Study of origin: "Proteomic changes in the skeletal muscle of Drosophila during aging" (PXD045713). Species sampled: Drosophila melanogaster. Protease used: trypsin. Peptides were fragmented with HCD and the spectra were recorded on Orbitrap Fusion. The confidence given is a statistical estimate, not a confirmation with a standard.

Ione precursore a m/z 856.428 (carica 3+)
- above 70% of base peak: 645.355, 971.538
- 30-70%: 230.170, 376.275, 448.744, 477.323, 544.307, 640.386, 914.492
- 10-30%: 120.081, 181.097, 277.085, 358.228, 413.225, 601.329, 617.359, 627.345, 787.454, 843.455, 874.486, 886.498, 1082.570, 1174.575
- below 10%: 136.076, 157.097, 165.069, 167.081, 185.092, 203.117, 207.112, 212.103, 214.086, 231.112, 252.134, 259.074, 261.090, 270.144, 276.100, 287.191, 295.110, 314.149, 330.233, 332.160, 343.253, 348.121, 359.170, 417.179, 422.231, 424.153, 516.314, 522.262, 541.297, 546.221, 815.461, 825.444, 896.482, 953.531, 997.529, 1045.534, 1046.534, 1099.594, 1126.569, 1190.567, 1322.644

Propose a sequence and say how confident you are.
[+229.1629]-GAWTPTAMEFM[+15.9949]QPSFYTK[+229.1629]
Confidence: high
Could also be: n/a

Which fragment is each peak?
120.081 immonium F; 136.076 immonium Y; 157.097 int. PS-CO; 167.081 int. PS-H2O; 185.092 int. PS; 230.170 tag ion; 252.134 int. PTA-H2O; 261.090 int. ME; 270.144 int. PTA; 276.100 int. M[+15.9949]Q; 287.191 b1; 295.110 int. FM[+15.9949]; 314.149 int. PSF-H2O; 330.233 a2; 332.160 int. PSF; 358.228 b2; 359.170 int. AWT; 376.275 y1; 424.153 int. EFM[+15.9949]; 477.323 y2; 516.314 a3; 541.297 y7-H2O²⁺; 544.307 b3; 617.359 a4; 627.345 b4-H2O; 640.386 y3; 645.355 b4; 787.454 y4; 815.461 a6; 825.444 b6-H2O; 843.455 b6; 874.486 y5; 886.498 a7; 896.482 b7-H2O; 914.492 b7; 953.531 y6-H2O; 971.538 y6; 1045.534 b8; 1046.534 b8 iso1; 1082.570 y7-NH3; 1099.594 y7; 1174.575 b9

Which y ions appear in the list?
y1, y2, y3, y4, y5, y6 and y7.

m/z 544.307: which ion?
m/z 544.307 is assigned as b3, that is, the first 3 residues (GAW), charge 1+.

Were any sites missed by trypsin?
No missed sites.

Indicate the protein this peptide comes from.
GH25683p (Dmel\CG4239, Q9VXG9), residues 170 to 187 (other genes whose proteins hold it: 1).